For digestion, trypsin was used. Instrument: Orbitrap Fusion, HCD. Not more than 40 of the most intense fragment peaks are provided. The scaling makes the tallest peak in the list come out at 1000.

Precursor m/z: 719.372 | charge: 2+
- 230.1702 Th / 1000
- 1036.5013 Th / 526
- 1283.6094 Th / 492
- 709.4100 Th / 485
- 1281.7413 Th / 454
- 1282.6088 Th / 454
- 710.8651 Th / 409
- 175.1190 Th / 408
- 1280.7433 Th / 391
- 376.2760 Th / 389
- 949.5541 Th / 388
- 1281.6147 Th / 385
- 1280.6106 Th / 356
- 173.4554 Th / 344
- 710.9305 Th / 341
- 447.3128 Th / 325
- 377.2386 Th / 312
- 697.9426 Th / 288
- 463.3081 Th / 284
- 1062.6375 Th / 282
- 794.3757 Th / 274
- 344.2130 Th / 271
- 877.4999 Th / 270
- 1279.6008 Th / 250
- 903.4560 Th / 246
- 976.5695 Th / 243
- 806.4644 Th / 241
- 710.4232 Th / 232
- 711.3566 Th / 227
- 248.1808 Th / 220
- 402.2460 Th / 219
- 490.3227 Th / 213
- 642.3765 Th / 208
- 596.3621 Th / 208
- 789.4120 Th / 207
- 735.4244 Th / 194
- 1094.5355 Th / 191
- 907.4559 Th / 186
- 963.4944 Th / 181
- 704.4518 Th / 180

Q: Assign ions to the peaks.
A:
ion	m/z
y1	175.1190
y3	402.2460
y8	963.4944
y9	1094.5355
b1	344.2130
b5	794.3757
b6	907.4559
b7	1036.5013
precursor-NH3^2	710.8651
whole tag	230.1702

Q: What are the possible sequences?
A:
1. [TMT6plex]-NMMSTLEINR | 0.99
Likely also present: [TMT6plex]-FLSSAAAVSK[TMT6plex], charge 2, m/z 719.94; its peaks: y1 376.2760, y2 463.3081, b2 490.3227, y5 704.4518, b5 735.4244, b6 806.4644, b7 877.4999, y8 949.5541, b8 976.5695, y9 1062.6375